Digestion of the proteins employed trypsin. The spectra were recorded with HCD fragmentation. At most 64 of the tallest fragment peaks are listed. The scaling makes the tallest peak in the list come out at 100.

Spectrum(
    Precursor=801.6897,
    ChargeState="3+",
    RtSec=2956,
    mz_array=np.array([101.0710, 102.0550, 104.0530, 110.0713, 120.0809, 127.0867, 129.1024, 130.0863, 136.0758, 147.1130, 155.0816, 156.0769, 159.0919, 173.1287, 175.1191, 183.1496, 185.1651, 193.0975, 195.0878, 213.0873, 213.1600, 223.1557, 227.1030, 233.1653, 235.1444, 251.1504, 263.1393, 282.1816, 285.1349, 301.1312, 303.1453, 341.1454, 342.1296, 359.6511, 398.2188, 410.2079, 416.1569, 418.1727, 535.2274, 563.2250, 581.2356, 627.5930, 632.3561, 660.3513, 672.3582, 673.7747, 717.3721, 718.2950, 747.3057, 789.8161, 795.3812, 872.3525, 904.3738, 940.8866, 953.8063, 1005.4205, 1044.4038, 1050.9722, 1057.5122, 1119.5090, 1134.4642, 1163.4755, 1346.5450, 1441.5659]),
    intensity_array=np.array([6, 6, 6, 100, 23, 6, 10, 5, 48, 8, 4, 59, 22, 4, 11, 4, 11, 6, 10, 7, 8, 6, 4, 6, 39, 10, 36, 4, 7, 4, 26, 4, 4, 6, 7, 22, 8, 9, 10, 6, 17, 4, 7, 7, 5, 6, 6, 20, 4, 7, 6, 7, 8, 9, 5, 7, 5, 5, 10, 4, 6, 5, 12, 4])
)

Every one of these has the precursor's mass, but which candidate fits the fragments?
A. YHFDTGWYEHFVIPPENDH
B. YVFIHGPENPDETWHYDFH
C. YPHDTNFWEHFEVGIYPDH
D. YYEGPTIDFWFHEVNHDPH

Selected: B, YVFIHGPENPDETWHYDFH.

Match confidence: 0.99
Peak assignments:
102.0550,immonium E
110.0713,immonium H
120.0809,immonium F
127.0867,internal GP-CO
136.0758,immonium Y
155.0816,internal GP
156.0769,y1
159.0919,immonium W
195.0878,internal HG
213.0873,internal PD
223.1557,internal IH-CO
227.1030,internal PE
235.1444,a2
251.1504,internal IH
263.1393,b2
285.1349,y2-H2O
301.1312,internal HY
303.1453,y2
341.1454,internal PEN
342.1296,internal PDE
359.6511,y5^2
398.2188,internal FIH
410.2079,b3
416.1569,internal HYD
418.1727,y3
563.2250,y4-H2O
581.2356,y4
632.3561,a5
660.3513,b5
673.7747,y10^2
717.3721,b6
718.2950,y5
872.3525,y14^2
904.3738,y6
940.8866,y15^2
1005.4205,y7
1057.5122,b9
1134.4642,y8
1346.5450,y10